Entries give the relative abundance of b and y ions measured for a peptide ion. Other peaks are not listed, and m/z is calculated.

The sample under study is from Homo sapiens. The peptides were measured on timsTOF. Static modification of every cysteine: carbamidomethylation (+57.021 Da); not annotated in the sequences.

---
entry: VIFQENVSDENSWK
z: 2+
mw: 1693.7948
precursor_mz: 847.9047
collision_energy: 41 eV
productMz: [213.16, 360.23, 420.22, 488.29, 534.27, 617.33, 663.31, 731.37, 778.34, 830.44, 865.37, 917.47, 964.44, 1078.48, 1207.52, 1482.65]
y: [999, 949, 460, 440, 529, 679, 699, 639, 999, 659, 889, 559, 220, 90, 999, 739]
ann: ["b2", "b3", "y3", "b4", "y4", "b5", "y5", "b6", "y6", "b7", "y7", "b8", "y8", "y9", "y10", "y12"]

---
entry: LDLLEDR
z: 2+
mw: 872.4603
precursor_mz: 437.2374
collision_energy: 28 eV
productMz: [229.12, 290.15, 342.20, 419.19, 455.29, 532.27, 645.36, 699.36, 760.38]
y: [73, 72, 84, 315, 47, 753, 999, 37, 813]
ann: ["b2", "y2", "b3", "y3", "b4", "y4", "y5", "b6", "y6"]

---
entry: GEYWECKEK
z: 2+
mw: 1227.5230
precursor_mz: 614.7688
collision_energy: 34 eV
productMz: [276.16, 404.25, 536.21, 564.28, 665.26, 693.32, 879.40, 1042.47]
y: [416, 381, 312, 541, 208, 999, 465, 437]
ann: ["y2", "y3", "b4", "y4", "b5", "y5", "y6", "y7"]

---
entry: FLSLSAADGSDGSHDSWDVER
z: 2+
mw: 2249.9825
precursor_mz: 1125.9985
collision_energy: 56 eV
productMz: [348.19, 548.31, 619.34, 704.34, 906.40, 1187.51]
y: [999, 439, 395, 263, 571, 637]
ann: ["b3", "b5", "b6", "y5", "y7", "y10"]

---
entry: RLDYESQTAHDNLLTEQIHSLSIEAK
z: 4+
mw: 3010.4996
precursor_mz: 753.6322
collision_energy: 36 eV
productMz: [218.15, 442.75, 499.29, 547.31, 658.80, 677.33, 715.82, 747.42, 764.36, 772.36, 791.45, 848.47, 884.48, 892.42, 905.98, 993.46, 997.57, 1007.98, 1064.50, 1064.52, 1276.62]
y: [503, 566, 677, 716, 653, 448, 653, 519, 354, 763, 999, 440, 480, 338, 818, 322, 621, 787, 220, 559, 606]
ann: ["y2", "y8 2+", "y9 2+", "y5", "b11 2+", "b5", "b12 2+", "y7", "b6", "b13 2+", "y14 2+", "y15 2+", "y8", "b7", "y16 2+", "b8", "y9", "b17 2+", "b9", "b18 2+", "b22 2+"]

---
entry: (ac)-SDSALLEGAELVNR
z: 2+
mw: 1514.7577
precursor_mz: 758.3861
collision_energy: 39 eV
productMz: [403.15, 516.23, 630.36, 758.36, 758.42, 887.46, 1000.54]
y: [666, 416, 853, 958, 999, 697, 333]
ann: ["b4", "b5", "y5", "b7", "y7", "y8", "y9"]

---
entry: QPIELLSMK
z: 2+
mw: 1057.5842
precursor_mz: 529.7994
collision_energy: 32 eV
productMz: [365.19, 478.27, 591.35, 720.40, 833.48, 912.49, 930.53]
y: [349, 999, 583, 275, 127, 362, 476]
ann: ["y3", "y4", "y5", "y6", "y7", "b8", "y8"]

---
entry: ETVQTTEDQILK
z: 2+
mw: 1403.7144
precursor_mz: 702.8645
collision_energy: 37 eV
productMz: [231.10, 260.20, 330.17, 458.22, 501.34, 559.27, 616.37, 660.32, 745.41, 846.46, 904.39, 947.50, 1075.56, 1145.53, 1174.63]
y: [161, 419, 412, 438, 432, 458, 425, 625, 374, 999, 541, 651, 380, 213, 342]
ann: ["b2", "y2", "b3", "b4", "y4", "b5", "y5", "b6", "y6", "y7", "b8", "y8", "y9", "b10", "y10"]

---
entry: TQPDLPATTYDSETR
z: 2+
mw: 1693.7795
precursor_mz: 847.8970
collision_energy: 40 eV
productMz: [492.24, 555.28, 871.38, 1043.46, 1140.52]
y: [999, 679, 666, 253, 613]
ann: ["y4", "b5", "y7", "y9", "y10"]

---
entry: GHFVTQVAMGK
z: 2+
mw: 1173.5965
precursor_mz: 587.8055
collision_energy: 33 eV
productMz: [335.17, 342.16, 406.21, 441.22, 505.28, 542.27, 633.34, 670.33, 734.39, 769.40, 833.45, 840.44, 971.48, 980.52]
y: [660, 624, 482, 892, 749, 624, 999, 945, 598, 544, 526, 170, 285, 508]
ann: ["y3", "b3", "y4", "b4", "y5", "b5", "y6", "b6", "y7", "b7", "y8", "b8", "b9", "y9"]

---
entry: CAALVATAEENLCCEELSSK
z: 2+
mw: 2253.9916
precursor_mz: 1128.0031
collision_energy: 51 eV
productMz: [232.08, 303.11, 321.18, 416.20, 434.26, 515.26, 563.30, 586.30, 687.35, 692.35, 758.39, 852.38, 1012.41, 1125.49, 1130.51, 1239.53, 1243.60, 1368.58, 1568.66, 1669.70]
y: [364, 514, 508, 733, 64, 999, 202, 393, 329, 347, 393, 127, 139, 306, 416, 156, 225, 335, 202, 104]
ann: ["b2", "b3", "y3", "b4", "y4", "b5", "y5", "b6", "b7", "y6", "b8", "y7", "y8", "y9", "b11", "y10", "b12", "y11", "y13", "y14"]